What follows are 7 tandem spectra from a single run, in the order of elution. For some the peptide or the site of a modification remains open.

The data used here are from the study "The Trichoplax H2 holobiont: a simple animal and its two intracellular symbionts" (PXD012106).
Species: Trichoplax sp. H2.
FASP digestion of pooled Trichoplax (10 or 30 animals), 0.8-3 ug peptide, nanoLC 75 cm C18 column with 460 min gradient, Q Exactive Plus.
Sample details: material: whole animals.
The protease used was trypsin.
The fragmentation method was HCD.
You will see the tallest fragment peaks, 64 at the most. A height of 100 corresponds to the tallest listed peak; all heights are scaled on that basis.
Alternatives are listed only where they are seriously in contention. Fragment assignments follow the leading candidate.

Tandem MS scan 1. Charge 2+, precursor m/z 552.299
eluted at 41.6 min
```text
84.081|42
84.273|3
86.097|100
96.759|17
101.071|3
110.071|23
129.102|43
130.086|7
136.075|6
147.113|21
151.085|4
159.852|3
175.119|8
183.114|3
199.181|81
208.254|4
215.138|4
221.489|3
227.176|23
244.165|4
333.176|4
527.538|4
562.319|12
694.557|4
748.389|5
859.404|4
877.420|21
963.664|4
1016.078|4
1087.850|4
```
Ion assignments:
84.081  imm. K-NH3
86.097  imm. L/I
129.102  y1-H2O
130.086  y1-NH3
147.113  y1
199.181  a2
227.176  b2
333.176  y3
562.319  y5
748.389  y7
859.404  y8-H2O
877.420  y8
Matches:
1. LIEADTKGEK (85%)
2. something unlisted (15%)
Calculated monoisotopic mass: 1102.5870 Da
Backbone bonds with an ion: 5 of 9
Observed mass: 1102.583 Da

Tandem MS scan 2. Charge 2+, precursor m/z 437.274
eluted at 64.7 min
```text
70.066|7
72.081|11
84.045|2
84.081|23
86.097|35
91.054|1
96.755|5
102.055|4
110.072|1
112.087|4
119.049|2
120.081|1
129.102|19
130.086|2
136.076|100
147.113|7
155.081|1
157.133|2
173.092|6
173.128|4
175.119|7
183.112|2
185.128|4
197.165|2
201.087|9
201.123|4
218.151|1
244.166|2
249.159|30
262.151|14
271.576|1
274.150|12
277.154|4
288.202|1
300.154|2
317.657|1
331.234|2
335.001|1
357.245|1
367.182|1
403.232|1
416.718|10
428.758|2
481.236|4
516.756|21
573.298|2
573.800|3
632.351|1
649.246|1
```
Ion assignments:
72.081  imm. V
84.081  imm. K-NH3
86.097  imm. L/I
129.102  y1-H2O
130.086  y1-NH3
147.113  y1
201.123  y2-NH3
218.151  y2
331.234  y3
428.758  precursor-NH3++
632.351  y6
Matches:
1. KLSVDIAK (55%)
2. something unlisted (45%)
Observed mass: 872.533 Da

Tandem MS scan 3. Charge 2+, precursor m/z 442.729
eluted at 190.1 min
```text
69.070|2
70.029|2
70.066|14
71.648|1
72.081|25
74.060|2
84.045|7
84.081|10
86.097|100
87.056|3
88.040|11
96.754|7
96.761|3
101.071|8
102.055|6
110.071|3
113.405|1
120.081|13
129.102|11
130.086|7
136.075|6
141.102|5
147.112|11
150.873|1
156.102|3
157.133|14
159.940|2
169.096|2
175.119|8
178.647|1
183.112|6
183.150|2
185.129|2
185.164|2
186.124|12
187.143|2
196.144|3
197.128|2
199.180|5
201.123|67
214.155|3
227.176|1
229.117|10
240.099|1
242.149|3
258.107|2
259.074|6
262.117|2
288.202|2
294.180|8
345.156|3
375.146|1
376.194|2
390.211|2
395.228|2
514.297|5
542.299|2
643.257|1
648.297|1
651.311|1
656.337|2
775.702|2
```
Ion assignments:
74.060  imm. T
84.081  imm. K-NH3
86.097  imm. L/I
87.056  imm. N
88.040  a1
120.081  imm. F
129.102  y1-H2O
130.086  y1-NH3
147.112  y1
201.123  a2
229.117  b2
262.117  internal NF
294.180  y2
395.228  y3
542.299  y4
656.337  y5
Matches:
1. DINFTFK (75%)
2. something unlisted (25%)
Observed mass: 883.443 Da

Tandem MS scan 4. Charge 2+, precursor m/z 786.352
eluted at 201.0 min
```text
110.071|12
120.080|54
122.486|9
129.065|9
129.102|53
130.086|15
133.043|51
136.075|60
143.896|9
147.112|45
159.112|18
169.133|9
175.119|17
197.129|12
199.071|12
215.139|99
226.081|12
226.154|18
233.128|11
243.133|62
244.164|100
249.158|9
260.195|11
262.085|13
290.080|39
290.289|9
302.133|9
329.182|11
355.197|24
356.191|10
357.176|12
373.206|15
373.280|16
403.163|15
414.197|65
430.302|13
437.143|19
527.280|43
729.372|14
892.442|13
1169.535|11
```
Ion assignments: no ion series assigned
Matches: unknown
Observed mass: 1570.689 Da

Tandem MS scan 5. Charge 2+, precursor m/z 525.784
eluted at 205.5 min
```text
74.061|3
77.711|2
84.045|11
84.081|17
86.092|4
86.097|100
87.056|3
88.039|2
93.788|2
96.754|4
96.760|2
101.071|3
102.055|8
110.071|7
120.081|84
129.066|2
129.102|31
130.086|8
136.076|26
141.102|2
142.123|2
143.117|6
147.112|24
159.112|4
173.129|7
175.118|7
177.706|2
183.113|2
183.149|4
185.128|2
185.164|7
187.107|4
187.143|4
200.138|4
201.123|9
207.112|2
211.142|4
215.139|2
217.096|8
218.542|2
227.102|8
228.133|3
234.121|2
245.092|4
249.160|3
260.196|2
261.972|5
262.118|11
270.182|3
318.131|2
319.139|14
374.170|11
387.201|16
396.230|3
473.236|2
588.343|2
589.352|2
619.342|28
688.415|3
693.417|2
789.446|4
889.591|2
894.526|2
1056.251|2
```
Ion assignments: no ion series assigned
Matches: unidentified
Observed mass: 1049.553 Da

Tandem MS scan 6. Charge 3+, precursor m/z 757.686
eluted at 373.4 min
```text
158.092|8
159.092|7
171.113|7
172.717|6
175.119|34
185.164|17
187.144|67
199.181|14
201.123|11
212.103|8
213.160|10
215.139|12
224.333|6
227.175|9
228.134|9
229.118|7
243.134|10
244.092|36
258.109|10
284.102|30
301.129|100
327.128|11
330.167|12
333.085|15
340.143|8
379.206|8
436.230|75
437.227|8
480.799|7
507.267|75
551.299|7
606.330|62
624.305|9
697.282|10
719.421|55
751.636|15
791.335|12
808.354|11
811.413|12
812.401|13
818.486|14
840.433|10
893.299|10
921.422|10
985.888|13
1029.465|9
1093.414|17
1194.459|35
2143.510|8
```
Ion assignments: no ion series assigned
Matches: no confident match
Observed mass: 2270.036 Da

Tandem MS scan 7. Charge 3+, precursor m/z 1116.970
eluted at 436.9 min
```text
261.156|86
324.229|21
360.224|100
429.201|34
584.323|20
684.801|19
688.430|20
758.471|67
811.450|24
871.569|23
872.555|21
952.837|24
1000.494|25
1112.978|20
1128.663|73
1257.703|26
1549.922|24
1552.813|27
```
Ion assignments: no ion series assigned
Matches: unknown
Observed mass: 3347.888 Da